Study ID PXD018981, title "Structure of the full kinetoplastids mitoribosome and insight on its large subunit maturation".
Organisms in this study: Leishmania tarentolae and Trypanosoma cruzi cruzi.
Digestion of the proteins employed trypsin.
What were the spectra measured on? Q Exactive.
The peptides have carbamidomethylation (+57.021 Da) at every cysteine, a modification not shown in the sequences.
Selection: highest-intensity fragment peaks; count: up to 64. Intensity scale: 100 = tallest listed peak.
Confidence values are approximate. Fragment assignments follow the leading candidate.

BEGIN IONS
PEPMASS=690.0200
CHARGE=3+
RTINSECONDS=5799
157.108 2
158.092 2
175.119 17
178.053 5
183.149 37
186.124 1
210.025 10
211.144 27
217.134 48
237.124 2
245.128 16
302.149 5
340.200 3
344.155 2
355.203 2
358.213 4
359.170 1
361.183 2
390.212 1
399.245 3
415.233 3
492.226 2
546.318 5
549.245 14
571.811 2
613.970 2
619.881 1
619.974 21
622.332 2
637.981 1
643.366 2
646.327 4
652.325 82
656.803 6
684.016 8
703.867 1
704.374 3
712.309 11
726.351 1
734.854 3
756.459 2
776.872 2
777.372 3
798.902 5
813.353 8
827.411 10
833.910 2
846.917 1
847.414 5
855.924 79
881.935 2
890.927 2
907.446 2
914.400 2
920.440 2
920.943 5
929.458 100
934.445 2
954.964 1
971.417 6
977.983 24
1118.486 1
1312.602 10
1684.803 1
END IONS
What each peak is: 175.12 y1 +R; 361.18 y3 +GE; 492.23 y4 +M; 549.25 y5 +G; 712.31 y6 +Y; 813.35 y7 +T; 914.40 y8 +T; 971.42 y9 +G; 1118.49 y10 +F; 1312.60 y12 +PP; 656.80 y12(2+); 734.85 y13(2+) +R; 798.90 y14(2+) +K; 827.41 y15(2+) +G; 855.92 y16(2+) +G; 929.46 y17(2+) +F; 619.97 y17(3+); 977.98 y18(2+) +P; 652.33 y18(3+); 211.14 b2 +LP; 358.21 b3 +F; 415.23 b4 +G; 157.11 y1-H2O; 158.09 y1-NH3; 344.16 y3-NH3; 846.92 y16-H2O(2+); 847.41 y16-NH3(2+); 920.94 y17-NH3(2+); 340.20 b3-H2O; 183.15 a2; 684.02 p-H2O(3+); 186.12 internal GK; 217.13 internal PF-CO; 245.13 internal PF; 302.15 internal PFG; 359.17 internal PFGG; 390.21 internal FGGK; 399.25 internal GGKR; 643.37 internal PFGGKR
Best match: LPFGGKRPPFGTTYGMGER - 99%
Modified residues: none | Monoisotopic mass: 2067.0360 Da | Precursor error: +1.0 ppm | Bond coverage: 16 of 18 | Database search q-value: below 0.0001 | Protein: Uncharacterized protein (LtaPh_1612200, A0A640KCQ4) | Protein positions: 1000-1018 | Organism: Leishmania tarentolae | Residues whose order the peaks leave open: G17-E18